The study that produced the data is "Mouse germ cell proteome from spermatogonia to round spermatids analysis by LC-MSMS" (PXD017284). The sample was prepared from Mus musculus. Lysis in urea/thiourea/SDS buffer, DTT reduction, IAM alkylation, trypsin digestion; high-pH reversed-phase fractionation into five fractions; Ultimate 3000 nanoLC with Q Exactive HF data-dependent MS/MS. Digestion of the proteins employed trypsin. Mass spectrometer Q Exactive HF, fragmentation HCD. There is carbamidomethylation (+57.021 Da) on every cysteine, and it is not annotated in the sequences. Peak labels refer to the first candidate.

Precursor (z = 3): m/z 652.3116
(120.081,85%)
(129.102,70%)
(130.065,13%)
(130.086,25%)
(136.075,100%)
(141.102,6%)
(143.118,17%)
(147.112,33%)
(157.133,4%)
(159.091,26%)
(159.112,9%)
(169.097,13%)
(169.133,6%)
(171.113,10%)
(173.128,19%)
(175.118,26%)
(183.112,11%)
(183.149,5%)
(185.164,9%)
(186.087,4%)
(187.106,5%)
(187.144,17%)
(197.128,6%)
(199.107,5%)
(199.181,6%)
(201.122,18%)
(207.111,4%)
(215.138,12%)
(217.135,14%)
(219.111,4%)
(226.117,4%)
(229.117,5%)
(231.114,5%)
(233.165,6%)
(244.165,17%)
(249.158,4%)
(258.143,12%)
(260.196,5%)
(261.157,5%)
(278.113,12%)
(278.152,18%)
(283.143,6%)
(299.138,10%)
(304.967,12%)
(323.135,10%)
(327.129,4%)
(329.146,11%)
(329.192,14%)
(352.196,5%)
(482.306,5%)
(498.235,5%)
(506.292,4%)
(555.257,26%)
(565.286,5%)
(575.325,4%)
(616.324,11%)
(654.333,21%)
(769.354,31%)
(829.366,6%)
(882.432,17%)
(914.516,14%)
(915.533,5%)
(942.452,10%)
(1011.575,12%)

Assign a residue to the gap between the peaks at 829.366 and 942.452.
The gap amounts to 113.086; the matching residue is leucine or isoleucine (L/I) at residue mass 113.084.

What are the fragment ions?
147.11 y1 +K, 278.15 y2 +M, 498.24 y4 +GY, 555.26 y5 +G, 654.33 y6 +V, 769.35 y7 +D, 882.43 y8 +L, 327.13 b2 +YY, 829.37 b7, 942.45 b8 +L, 129.10 y1-H2O, 130.09 y1-NH3, 219.11 b3-H2O^2+, 299.14 a2, 258.14 internal SGL, 278.11 internal GGY, 329.15 internal DVGG, 136.08 imm Y

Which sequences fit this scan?
YYKETSGLMLDVGGYMK
Confidence: 0.99

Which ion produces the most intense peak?
Ion imm Y is the peak at m/z 136.075: the immonium ion of tyrosine.

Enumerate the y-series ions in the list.
y1, y2, y4, y5, y6, y7 and y8.

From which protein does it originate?
Phospholysine phosphohistidine inorganic pyrophosphate phosphatase (Lhpp, Q9D7I5), residues 158 to 174.

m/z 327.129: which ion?
What appears at m/z 327.129 is b2, namely the first 2 residues (YY), charge 1+.